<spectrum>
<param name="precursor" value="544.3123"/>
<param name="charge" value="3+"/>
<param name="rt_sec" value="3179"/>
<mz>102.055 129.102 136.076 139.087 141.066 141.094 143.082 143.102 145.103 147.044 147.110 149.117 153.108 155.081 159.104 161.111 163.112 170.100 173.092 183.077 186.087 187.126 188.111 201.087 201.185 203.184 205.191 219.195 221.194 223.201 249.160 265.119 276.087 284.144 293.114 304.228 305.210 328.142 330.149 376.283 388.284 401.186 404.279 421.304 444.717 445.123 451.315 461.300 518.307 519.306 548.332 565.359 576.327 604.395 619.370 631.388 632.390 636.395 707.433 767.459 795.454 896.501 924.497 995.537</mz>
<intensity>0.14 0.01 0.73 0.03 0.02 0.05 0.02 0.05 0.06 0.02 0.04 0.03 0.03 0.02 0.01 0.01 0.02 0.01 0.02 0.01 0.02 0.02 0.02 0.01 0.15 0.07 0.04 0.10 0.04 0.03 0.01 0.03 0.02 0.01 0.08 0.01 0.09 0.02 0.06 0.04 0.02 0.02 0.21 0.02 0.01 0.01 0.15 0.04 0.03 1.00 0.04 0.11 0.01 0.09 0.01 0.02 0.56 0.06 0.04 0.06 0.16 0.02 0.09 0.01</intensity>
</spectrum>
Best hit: [iTRAQ8plex]-VDLYEAANK[iTRAQ8plex]
Confidence: very high, 99%
PTMs: an iTRAQ 8-plex tag on the N-terminus and an iTRAQ 8-plex tag on K9
Error: -2.3 ppm
Bonds covered: 8 of 8
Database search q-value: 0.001
Interpreted peaks:
  102.055 imm(E)
  136.076 imm(Y)
  143.082 AA internal
  173.092 EA-CO internal
  183.077 EA-H2O internal
  186.087 AN internal
  201.087 EA internal
  265.119 YE-CO internal
  293.114 YE internal
  305.210 cleaved tag
  376.283 a_1
  404.279 b_1
  451.315 y_1
  519.306 b_2
  548.332 y_2-NH3
  565.359 y_2
  604.395 a_3
  619.370 y_3-NH3
  632.390 b_3
  636.395 y_3
  707.433 y_4
  767.459 a_4
  795.454 b_4
  896.501 a_5
  924.497 b_5
  995.537 b_6

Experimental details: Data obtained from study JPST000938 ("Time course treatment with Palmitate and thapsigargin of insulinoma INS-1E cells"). Sample: Rattus rattus. Protease used: trypsin. How were the spectra acquired? On LTQ Orbitrap Velos, using HCD.